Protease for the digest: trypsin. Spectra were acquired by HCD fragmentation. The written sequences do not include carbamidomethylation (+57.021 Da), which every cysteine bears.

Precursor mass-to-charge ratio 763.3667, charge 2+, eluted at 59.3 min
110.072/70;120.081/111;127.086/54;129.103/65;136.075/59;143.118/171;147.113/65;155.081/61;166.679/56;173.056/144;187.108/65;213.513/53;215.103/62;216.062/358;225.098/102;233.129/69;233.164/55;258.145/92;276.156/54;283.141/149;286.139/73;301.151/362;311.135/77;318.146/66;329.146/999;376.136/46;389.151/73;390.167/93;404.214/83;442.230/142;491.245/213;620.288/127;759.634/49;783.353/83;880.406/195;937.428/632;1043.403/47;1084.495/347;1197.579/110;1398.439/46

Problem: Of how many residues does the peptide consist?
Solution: 13 residues in total.

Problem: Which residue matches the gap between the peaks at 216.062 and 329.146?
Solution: A residue mass of 113.084, that of leucine or isoleucine (L/I), matches the observed gap of 113.084.

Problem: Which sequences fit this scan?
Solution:
1) [+43.0058]-DGLLFGPYESQEK, almost certain

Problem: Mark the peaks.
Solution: 329.146 (b3) | 937.428 (y8) | 301.151 (a3) | 216.062 (b2) | 1084.495 (y9) | 491.245 (y4) | 880.406 (y7) | 442.230 (b4) | 620.288 (y5) | 120.081 (immonium F) | 1197.579 (y10) | 390.167 (int PYE) | 258.145 (y2-H2O) | 783.353 (y6) | 404.214 (y3) | 311.135 (b3-H2O) | 318.146 (int GPY) | 129.103 (y1-H2O) | 147.113 (y1) | 155.081 (int GP) | 136.075 (immonium Y) | 127.086 (int GP-CO) | 276.156 (y2)